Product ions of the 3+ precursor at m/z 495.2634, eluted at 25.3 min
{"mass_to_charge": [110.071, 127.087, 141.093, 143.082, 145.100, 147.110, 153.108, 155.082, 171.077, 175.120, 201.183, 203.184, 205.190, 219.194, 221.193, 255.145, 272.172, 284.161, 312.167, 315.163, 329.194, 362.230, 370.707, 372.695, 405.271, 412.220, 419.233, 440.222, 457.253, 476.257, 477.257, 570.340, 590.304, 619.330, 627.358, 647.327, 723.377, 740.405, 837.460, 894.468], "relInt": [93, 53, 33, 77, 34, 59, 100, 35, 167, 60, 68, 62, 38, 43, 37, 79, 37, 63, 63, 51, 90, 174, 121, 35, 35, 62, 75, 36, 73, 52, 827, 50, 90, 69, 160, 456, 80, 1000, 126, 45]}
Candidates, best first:
1. (+304.21)-GDP(+15.99)GPP(+15.99)GLQGPR - 0.90
Modified residues: an iTRAQ 8-plex tag on the N-terminus, oxidation on P3 and oxidation on P6 | Mass error: -3.4 ppm | Matched intensity: 83% | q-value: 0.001 | Observed mass: 1482.768 Da | Order not fixed by the main ion series: none
Fragment assignments:
- y1 +R, 175.120
- y2 +P, 272.172
- y3 +G, 329.194
- y4 +Q, 457.253
- y5 +L, 570.340
- y6 +G, 627.358
- y7 +P(+15.99), 740.405
- y7(2+), 370.707
- y8 +P, 837.460
- y8(2+), 419.233
- b1 +(+304.21)-G, 362.230
- b2 +D, 477.257
- b3 +P(+15.99), 590.304
- b4 +G, 647.327
- y2-17, 255.145
- y3-17, 312.167
- y4-17, 440.222
- y7-17, 723.377
- int(GP-28), 127.087
- int(P(+15.99)G-28), 143.082
- int(GP), 155.082
- int(P(+15.99)G), 171.077
- int(P(+15.99)GL), 284.161
- int(P(+15.99)GLQ), 412.220

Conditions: organism=Capra hircus. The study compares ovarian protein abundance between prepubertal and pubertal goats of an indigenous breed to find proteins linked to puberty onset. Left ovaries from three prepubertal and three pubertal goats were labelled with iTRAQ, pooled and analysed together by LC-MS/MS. Sample details: strain: Anhui white goat; material: ovary; itraq mix: prepubertal and pubertal ovaries. Digestion enzyme: trypsin. The mass spectrometer used for acquisition was Q Exactive HF.